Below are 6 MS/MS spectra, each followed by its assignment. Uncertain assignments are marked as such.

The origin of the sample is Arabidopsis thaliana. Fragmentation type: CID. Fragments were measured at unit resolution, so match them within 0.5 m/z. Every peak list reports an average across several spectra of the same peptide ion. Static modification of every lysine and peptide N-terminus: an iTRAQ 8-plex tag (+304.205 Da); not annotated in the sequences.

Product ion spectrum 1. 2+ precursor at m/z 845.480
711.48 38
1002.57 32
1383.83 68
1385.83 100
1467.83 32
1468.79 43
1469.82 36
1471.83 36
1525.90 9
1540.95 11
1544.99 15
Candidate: LYETVEEAK
Assignment confidence: 0.60
Also possible: other [0.40]

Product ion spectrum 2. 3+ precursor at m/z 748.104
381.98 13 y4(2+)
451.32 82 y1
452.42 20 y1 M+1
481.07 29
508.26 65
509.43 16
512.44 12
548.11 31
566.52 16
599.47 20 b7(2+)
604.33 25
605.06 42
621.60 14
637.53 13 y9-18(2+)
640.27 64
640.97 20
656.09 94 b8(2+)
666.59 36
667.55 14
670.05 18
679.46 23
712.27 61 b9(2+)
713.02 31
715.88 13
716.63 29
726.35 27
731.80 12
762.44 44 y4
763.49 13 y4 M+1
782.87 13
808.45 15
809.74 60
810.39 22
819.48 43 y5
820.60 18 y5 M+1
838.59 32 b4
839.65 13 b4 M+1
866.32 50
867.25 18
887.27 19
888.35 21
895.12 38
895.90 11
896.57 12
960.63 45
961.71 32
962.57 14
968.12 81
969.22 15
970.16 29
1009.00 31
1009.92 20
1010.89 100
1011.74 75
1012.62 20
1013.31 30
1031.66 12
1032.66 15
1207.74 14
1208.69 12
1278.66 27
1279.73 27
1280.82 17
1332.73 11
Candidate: EYQIIDMLIGPTLK
Assignment confidence: 0.90

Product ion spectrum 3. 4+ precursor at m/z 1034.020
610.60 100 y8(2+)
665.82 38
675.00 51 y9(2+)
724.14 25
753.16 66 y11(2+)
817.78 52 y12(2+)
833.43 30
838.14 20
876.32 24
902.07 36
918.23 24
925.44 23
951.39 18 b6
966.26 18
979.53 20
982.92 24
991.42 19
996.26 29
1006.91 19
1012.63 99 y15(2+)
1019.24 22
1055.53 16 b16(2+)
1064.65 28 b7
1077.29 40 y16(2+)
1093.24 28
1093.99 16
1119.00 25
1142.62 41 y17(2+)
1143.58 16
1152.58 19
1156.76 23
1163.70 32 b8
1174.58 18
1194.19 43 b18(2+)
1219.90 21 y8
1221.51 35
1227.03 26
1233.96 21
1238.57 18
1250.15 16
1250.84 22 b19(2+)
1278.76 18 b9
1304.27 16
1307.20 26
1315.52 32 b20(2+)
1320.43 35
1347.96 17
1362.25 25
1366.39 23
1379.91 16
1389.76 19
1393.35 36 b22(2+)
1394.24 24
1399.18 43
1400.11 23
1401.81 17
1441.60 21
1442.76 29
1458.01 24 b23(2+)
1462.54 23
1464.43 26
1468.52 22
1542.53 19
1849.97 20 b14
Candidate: AAMMELIVDLDDEVMENYLEGVEPDEATVKR
Assignment confidence: 0.90

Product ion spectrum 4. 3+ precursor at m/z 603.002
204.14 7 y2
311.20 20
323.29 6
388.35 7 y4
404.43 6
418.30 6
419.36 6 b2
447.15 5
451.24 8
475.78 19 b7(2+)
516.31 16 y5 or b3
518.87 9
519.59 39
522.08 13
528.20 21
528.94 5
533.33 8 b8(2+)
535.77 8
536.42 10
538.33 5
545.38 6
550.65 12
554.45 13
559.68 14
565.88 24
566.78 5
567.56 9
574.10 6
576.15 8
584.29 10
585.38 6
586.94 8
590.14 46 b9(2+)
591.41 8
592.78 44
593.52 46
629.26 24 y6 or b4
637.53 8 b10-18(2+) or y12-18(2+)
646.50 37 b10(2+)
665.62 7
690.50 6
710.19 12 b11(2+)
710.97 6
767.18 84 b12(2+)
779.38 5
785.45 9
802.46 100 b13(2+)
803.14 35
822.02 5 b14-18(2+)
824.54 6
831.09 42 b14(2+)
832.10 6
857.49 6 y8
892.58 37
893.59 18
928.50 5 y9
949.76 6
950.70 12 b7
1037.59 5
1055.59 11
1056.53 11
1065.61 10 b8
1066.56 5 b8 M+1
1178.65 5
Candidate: GGPISYADIIQLAGQ
Assignment confidence: 0.90

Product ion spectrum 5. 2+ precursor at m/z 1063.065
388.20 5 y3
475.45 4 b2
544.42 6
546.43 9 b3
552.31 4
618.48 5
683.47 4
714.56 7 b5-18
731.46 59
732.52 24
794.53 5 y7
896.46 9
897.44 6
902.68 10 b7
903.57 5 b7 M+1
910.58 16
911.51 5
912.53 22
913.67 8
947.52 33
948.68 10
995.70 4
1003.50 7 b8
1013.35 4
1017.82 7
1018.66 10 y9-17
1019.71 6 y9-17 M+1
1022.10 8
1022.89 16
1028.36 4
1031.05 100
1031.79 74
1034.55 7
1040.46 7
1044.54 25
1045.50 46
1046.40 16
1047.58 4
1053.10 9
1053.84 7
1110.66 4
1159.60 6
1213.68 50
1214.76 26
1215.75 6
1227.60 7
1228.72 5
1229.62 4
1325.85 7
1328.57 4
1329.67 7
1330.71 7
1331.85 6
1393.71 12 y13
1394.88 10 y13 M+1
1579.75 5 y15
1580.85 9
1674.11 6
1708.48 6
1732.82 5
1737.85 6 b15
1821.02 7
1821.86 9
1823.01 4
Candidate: GLASVGLTSLQSGM(ox)DNVR
Assignment confidence: 0.90

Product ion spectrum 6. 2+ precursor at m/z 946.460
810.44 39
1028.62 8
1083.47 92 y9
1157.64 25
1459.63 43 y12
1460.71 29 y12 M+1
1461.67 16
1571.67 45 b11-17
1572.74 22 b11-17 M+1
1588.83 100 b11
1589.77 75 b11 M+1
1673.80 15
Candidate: QFNDFAEFLGDER
Assignment confidence: 0.90